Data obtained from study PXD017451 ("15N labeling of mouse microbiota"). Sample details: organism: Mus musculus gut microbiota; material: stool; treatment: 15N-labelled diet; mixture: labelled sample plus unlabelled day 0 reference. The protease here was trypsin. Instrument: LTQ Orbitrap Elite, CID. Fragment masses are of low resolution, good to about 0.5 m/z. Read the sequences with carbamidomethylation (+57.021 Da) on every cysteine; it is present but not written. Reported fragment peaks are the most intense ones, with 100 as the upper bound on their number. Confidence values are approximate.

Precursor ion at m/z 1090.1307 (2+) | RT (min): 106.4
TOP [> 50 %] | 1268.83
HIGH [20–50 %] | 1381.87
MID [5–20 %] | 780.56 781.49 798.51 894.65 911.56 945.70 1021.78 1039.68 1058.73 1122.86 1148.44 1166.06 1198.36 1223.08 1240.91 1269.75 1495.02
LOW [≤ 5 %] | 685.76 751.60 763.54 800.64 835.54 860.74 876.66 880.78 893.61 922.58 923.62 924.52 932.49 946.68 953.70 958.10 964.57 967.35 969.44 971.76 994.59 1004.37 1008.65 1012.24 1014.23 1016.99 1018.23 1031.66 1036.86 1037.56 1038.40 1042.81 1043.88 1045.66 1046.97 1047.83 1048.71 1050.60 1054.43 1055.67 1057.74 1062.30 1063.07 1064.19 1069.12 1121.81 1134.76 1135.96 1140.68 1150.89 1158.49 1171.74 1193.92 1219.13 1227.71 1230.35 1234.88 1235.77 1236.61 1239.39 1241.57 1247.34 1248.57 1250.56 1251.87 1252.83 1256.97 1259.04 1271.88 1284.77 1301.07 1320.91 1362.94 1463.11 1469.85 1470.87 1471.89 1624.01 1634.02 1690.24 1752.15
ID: ISNIQEILPLLEQVVQSGAK (90%)
Modified residues: none
Theoretical neutral mass: 2178.2260 Da
Matched intensity: 46%
Bond coverage: 8 of 19
Measured neutral mass: 2178.247 Da
Residues whose order the peaks leave open: I1-I4, E12-K20
Interpreted peaks: y9 at 945.70 | y10 at 1058.73 | y11 at 1171.74 | y12 at 1268.83 | y13 at 1381.87 | y14 at 1495.02 | y15 at 1624.01 | y16 at 1752.15 | b7 at 798.51 | b8 at 911.56 | b9 at 1008.65 | b10 at 1121.81 | b11 at 1234.88 | b7-H2O at 780.56 | b7-NH3 at 781.49 | b8-H2O at 893.61 | b8-NH3 at 894.65 | y9 iso1 at 946.68 | b11 iso1 at 1235.77 | y12 iso1 at 1269.75